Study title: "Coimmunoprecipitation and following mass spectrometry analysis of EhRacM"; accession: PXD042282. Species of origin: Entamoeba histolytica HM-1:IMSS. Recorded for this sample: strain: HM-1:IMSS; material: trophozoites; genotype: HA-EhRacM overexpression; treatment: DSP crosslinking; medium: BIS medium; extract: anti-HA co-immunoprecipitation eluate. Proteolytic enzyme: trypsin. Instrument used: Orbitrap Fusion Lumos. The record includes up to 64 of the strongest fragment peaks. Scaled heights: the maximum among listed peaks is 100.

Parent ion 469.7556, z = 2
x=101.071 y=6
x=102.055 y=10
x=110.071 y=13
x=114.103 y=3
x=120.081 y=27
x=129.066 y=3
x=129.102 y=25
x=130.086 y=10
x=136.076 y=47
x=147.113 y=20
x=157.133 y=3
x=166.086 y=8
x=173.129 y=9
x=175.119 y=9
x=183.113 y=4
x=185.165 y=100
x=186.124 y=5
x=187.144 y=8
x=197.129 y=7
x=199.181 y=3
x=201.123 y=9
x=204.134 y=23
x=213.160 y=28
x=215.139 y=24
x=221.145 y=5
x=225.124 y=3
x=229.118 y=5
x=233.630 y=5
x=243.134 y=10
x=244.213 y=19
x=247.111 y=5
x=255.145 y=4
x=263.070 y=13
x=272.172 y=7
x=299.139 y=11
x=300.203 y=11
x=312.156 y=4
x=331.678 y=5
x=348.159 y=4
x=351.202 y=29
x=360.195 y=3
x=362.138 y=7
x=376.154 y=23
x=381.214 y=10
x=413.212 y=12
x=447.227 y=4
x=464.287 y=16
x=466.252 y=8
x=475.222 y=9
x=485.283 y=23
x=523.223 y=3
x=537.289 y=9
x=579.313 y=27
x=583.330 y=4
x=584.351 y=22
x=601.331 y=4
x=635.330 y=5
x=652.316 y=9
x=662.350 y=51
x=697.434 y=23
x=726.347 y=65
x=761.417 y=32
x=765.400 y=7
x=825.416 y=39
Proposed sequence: IVM[Oxidation]DLFGK
Confidence: 99%
Elemental formula: C43H71N9O12S
Calculated monoisotopic mass: 937.4943 Da
Precursor error: +2.5 ppm
Share of listed intensity explained: 63%
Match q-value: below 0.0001
Organism: Entamoeba histolytica
Measured neutral mass: 937.497 Da
Stretches of unproven order: none
Matched peaks: 147.113 is y1 +K, 204.134 is y2 +G, 351.202 is y3 +F, 464.287 is y4 +L, 579.313 is y5 +D, 726.347 is y6 +M[Oxidation], 825.416 is y7 +V, 413.212 is y7++, 213.160 is b2 +IV, 360.195 is b3 +M[Oxidation], 475.222 is b4 +D, 129.102 is y1-H2O, 130.086 is y1-NH3, 186.124 is y2-H2O, 662.350 is y6-CH4SO, 761.417 is y7-CH4SO, 381.214 is y7-CH4SO++, 185.165 is a2, 447.227 is a4, 201.123 is internal DL-CO, 229.118 is internal DL, 247.111 is internal VM[Oxidation], 263.070 is internal M[Oxidation]D, 362.138 is internal VM[Oxidation]D, 376.154 is internal M[Oxidation]DL, 523.223 is internal M[Oxidation]DLF, 120.081 is immonium F